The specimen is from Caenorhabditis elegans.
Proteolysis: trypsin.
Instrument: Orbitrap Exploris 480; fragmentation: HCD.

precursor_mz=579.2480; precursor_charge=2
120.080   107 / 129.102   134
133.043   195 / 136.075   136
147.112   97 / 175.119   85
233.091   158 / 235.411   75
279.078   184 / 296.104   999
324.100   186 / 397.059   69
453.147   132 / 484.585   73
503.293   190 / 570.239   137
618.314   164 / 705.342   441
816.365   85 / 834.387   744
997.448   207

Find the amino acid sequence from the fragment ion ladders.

Charge 2+ and m/z 579.2480 put the neutral mass of the precursor at 1156.481 Da.

Take water plus a proton (19.018) as the start and read the y series from the C-terminus:
y1 175.119: +156.101 = R
y ion 503.293: +328.174 = residues not identified by this step
y ion 618.314: +115.021 = D
y ion 705.342: +87.028 = S
y ion 834.387: +129.045 = E
y ion 997.448: +163.061 = Y
From the last y ion to the intact peptide (MH+): 160.04 = C(+57.02)

In the b series, reading runs from the N-terminus and begins at a proton (1.007):
b2 324.100: +323.093 = a gap, perhaps C(+57.02) + Y
b3 453.147: +129.047 = E

These singly charged ions give only part of the sequence: C(+57.02)YESD<gap 328.174>R.

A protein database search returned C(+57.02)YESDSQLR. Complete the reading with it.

328.174: SQL, 328.175 by calculation
Total: 1156.482 Da calculated, 1156.481 Da from the precursor.

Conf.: firm
Ion assignments: a1 = 133.043 | Imm-Y = 136.075 | y1 = 175.119 | a2 = 296.104 | b2 = 324.100 | b3 = 453.147 | y4 = 503.293 | parent-H2O(2+) = 570.239 | y5 = 618.314 | y6 = 705.342 | y7-H2O = 816.365 | y7 = 834.387 | y8 = 997.448